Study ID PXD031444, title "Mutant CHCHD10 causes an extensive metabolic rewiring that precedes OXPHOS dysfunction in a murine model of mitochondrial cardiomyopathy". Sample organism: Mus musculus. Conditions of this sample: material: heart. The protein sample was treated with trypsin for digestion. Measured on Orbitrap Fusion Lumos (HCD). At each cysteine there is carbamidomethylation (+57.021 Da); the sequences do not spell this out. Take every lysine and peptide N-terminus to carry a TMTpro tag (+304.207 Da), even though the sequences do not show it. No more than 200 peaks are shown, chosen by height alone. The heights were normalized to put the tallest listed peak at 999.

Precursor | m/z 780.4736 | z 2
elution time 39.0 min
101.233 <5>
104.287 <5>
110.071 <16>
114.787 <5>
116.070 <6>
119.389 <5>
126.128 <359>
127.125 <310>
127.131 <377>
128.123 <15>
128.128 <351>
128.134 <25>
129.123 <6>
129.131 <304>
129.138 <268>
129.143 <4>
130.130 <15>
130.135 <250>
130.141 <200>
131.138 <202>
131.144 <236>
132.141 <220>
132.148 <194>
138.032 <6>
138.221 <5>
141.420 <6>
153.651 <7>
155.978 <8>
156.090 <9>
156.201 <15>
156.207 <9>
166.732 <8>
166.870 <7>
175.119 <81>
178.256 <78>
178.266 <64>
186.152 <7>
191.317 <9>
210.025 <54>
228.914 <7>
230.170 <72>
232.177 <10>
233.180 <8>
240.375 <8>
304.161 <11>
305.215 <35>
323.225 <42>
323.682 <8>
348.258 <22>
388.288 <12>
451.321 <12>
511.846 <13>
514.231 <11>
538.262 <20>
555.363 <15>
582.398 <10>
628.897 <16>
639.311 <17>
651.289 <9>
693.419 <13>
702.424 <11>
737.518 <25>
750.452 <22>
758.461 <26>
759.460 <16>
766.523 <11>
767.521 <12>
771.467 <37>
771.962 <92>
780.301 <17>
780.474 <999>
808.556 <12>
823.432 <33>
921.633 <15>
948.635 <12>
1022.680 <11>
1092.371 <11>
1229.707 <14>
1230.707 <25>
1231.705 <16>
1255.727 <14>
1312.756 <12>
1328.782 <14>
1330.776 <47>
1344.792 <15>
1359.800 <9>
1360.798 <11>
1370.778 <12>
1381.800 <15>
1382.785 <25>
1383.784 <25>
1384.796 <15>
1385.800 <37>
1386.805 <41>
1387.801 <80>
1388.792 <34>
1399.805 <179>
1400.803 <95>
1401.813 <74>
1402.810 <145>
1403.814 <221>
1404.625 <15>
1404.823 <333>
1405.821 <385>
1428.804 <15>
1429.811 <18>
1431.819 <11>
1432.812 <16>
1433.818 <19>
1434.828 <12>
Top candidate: KALTSFER
Confidence: 90%
Other possibilities: none found
Modifications: only the fixed ones | Chemical formula: C58[13C]14H120N14[15N]4O19 | Theoretical neutral mass: 1558.9328 Da | Bond coverage: 7 of 7
Labelled peaks: y1 (175.119), y2 (304.161), y4 (538.262), y5 (639.311), y7 (823.432), b1 (737.518), b2 (808.556), b3 (921.633), b4 (1022.680), b4^2+ (511.846), b5^2+ (555.363), b6^2+ (628.897), b7^2+ (693.419), precursor-18^2+ (771.467), precursor-17^2+ (771.962), precursor^2+ (780.474), whole tag (305.215), reporter ion (126.128), reporter ion (127.125), reporter ion (127.131), reporter ion (128.123), reporter ion (128.128), reporter ion (128.134), reporter ion (129.131), reporter ion (129.138), reporter ion (129.143), reporter ion (130.130), reporter ion (130.135), reporter ion (130.141), reporter ion (131.138), reporter ion (131.144), reporter ion (132.141), reporter ion (132.148)